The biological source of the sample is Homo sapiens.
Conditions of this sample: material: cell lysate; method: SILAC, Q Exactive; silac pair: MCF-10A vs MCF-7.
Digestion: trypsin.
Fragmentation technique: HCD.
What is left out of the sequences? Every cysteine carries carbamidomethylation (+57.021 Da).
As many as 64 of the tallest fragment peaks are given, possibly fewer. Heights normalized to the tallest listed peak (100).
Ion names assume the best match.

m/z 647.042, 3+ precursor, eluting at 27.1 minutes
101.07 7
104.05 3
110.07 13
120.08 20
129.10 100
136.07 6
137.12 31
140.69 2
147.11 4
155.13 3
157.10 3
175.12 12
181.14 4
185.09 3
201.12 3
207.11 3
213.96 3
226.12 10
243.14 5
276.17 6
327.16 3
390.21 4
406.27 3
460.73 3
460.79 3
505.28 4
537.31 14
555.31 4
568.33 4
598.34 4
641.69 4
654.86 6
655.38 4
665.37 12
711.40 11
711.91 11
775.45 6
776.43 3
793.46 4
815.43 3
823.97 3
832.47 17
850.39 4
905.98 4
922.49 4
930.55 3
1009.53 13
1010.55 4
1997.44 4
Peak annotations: 175.12 y1, 537.31 y4, 665.37 y5, 793.46 y6, 1009.53 y8, 505.28 y8^2, 654.86 y11^2, 711.40 y12^2, 832.47 y14^2, 276.17 b2, 390.21 b3, 776.43 y6-17, 101.07 Imm-Q, 120.08 Imm-F, 711.91 y12^2 iso1
First choice: FKNKITVVSEKQFSKR, 99%
Mods: none
Elemental formula: C88H147N25O24
Calculated monoisotopic mass: 1938.1051 Da
Share of listed intensity explained: 35%
Cleavages seen: 9 of 15
Source protein: Ribosomal protein eL22-like (RPL22L1, Q6P5R6)
Protein positions: 60-75
Species: Homo sapiens
Observed mass: 1938.104 Da
Residues the ladder does not order: F1-K2, T6-V8, S9-E10, F13-K15